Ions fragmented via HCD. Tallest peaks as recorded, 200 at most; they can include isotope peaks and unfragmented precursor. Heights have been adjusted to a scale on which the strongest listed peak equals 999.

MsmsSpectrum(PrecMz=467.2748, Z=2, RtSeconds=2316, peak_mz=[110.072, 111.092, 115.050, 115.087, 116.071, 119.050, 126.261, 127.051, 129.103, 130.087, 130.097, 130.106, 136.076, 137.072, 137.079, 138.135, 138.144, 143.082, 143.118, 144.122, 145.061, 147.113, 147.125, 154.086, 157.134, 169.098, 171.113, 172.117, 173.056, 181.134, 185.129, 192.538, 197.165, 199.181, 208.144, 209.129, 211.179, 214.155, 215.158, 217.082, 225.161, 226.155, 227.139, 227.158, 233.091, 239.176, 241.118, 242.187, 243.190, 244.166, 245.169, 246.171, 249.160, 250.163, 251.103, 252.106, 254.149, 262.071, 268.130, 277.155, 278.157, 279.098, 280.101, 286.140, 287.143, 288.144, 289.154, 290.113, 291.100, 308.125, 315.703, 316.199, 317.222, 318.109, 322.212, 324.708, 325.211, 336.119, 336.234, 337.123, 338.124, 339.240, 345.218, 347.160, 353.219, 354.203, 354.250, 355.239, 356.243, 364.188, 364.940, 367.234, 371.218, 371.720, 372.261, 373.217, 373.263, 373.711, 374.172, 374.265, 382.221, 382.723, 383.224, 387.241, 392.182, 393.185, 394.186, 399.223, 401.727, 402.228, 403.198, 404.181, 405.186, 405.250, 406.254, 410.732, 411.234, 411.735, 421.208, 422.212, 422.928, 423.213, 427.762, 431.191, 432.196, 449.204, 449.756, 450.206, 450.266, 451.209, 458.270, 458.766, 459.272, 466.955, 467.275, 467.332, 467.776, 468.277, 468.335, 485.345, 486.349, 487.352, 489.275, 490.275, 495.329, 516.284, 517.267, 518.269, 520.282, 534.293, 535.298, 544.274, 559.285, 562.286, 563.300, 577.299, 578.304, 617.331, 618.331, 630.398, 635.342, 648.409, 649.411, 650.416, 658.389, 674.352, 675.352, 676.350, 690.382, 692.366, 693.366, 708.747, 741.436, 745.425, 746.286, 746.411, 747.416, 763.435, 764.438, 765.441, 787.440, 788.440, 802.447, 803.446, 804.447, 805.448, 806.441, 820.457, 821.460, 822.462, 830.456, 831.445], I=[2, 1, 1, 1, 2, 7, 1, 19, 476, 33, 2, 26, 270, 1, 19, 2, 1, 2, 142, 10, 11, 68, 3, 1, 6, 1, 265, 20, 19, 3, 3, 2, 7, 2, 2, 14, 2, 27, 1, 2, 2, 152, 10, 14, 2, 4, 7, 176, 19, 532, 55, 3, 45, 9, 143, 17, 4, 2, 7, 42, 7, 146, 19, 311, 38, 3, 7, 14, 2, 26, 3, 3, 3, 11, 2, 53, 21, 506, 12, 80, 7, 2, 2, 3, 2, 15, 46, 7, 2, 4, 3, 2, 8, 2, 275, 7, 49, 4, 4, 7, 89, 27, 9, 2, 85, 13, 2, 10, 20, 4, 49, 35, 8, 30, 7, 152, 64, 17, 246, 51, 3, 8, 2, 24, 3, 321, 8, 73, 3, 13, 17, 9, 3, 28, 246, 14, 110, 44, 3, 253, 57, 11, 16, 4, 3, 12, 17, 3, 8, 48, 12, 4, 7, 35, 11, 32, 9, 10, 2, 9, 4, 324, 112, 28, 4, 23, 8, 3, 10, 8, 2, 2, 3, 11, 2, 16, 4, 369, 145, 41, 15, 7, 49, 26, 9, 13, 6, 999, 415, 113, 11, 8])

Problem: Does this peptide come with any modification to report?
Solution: No, nothing to report.

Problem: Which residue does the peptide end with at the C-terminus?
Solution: Residue: lysine (K).

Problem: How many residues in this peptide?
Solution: 8 amino acid residues.

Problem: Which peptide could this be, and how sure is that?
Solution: LGDYLKPK
Certainty: 99%

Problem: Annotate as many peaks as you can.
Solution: 820.457 y(7), 244.166 y(2), 336.119 internal-GDY, 129.103 y(1)-18, 821.460 y(7) isotope, 763.435 y(6), 648.409 y(5), 449.204 b(4), 286.140 b(3), 372.261 y(3), 136.076 Y immonium, 171.113 b(2), 485.345 y(4), 467.275 precursor(2+), 421.208 a(4), 242.187 internal-LK, 410.732 y(7)(2+), 226.155 y(2)-18, 279.098 internal-DY, 764.438 y(6) isotope, 251.103 internal-DY-28, 143.118 a(2), 822.462 y(7) 2nd isotope, 649.411 y(5) isotope, 467.776 precursor(2+) isotope, 382.221 y(6)(2+), 392.182 internal-DYL, 337.123 internal-GDY isotope, 450.206 b(4) isotope, 147.113 y(1), 411.234 y(7)(2+) isotope, 486.349 y(4) isotope, 245.169 y(2) isotope, 324.708 y(5)(2+), 422.212 a(4) isotope, 802.447 y(7)-18, 373.263 y(3) isotope, 534.293 a(5), 354.250 y(3)-18, 249.160 internal-YL-28, 468.277 precursor(2+) 2nd isotope, 277.155 internal-YL, 765.441 y(6) 2nd isotope, 287.143 b(3) isotope, 562.286 b(5), 130.087 y(1)-17, 405.250 internal-YLK, 650.416 y(5) 2nd isotope, 382.723 y(6)(2+) isotope, 803.446 y(7)-18 isotope, 130.106 y(1)-18 isotope, 431.191 b(4)-18, 325.211 y(5)(2+) isotope, 172.117 b(2) isotope, 401.727 y(7)-18(2+), 243.190 internal-LK isotope, 137.079 Y immonium isotope, 173.056 internal-GD, 280.101 internal-DY isotope, 458.270 precursor-18(2+), 252.106 internal-DY-28 isotope, 411.735 y(7)(2+) 2nd isotope, 746.411 y(6)-17, 787.440 b(7), 227.158 y(2)-18 isotope, 467.332 y(4)-18, 393.185 internal-DYL isotope, 451.209 b(4) 2nd isotope, 535.298 a(5) isotope, 745.425 y(6)-18, 145.061 internal-GD-28, 487.352 y(4) 2nd isotope, 144.122 a(2) isotope, 690.382 b(6), 227.139 y(2)-17, 250.163 internal-YL-28 isotope, 383.224 y(6)(2+) 2nd isotope, 804.447 y(7)-18 2nd isotope, 423.213 a(4) 2nd isotope, 355.239 y(3)-17, 374.265 y(3) 2nd isotope, 373.217 y(6)-18(2+), 268.130 b(3)-18, 406.254 internal-YLK isotope, 278.157 internal-YL isotope, 788.440 b(7) isotope, 338.124 internal-GDY 2nd isotope, 747.416 y(6)-17 isotope, 373.711 y(6)-17(2+), 402.228 y(7)-18(2+) isotope, 544.274 b(5)-18, 432.196 b(4)-18 isotope, 468.335 y(4)-18 isotope, 288.144 b(3) 2nd isotope, 246.171 y(2) 2nd isotope, 394.186 internal-DYL 2nd isotope, 339.240 internal-LKP, 356.243 y(3)-17 isotope

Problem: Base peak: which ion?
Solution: Peak m/z 820.457 -> y(7): the last 7 residues (GDYLKPK), charge 1+.

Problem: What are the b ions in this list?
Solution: b2, b3, b4, b5, b6 and b7.